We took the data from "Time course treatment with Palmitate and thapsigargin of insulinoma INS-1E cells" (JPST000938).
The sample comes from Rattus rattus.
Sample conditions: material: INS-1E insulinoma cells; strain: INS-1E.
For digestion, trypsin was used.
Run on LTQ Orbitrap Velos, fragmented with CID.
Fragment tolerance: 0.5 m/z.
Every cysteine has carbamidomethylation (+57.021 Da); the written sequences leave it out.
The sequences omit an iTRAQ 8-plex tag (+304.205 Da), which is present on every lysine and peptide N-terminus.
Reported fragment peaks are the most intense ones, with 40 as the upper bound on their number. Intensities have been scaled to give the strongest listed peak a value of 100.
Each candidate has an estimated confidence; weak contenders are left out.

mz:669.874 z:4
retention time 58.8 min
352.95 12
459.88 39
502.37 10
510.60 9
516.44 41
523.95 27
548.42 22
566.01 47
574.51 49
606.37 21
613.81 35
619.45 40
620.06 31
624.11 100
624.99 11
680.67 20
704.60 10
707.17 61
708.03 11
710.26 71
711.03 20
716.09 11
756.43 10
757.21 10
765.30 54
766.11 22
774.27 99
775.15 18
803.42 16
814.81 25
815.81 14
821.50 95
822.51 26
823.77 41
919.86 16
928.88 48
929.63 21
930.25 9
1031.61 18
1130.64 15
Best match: N(deam)GESQPLVQTAVTNIDRPK - 95%
Mods: deamidation on N1; Chemical formula: C101[13C]14H194N32[15N]2O38; Monoisotopic mass: 2675.4704 Da; Bond coverage: 12 of 18; Neutral mass: 2675.467 Da; Residues the ladder does not order: N1-E3, S4-Q5, P6-L7, N14-I15, P18-K19
Interpreted peaks: 352.95 (y3(2+)), 516.44 (y11(3+) or b7(2+)), 523.95 (y6(2+)), 548.42 (y2), 574.51 (y7(2+)), 606.37 (b3), 619.45 (y14(3+)), 624.11 (y8(2+)), 680.67 (b10(2+)), 704.60 (y3), 707.17 (b11-H2O(2+)), 710.26 (y10(2+)), 716.09 (b11(2+)), 756.43 (b12-H2O(2+)), 774.27 (y11(2+)), 803.42 (b5-H2O), 821.50 (b5), 822.51 (b5+i), 823.77 (y12(2+)), 928.88 (y14(2+)), 929.63 (b15(2+)), 1031.61 (b7), 1130.64 (b8)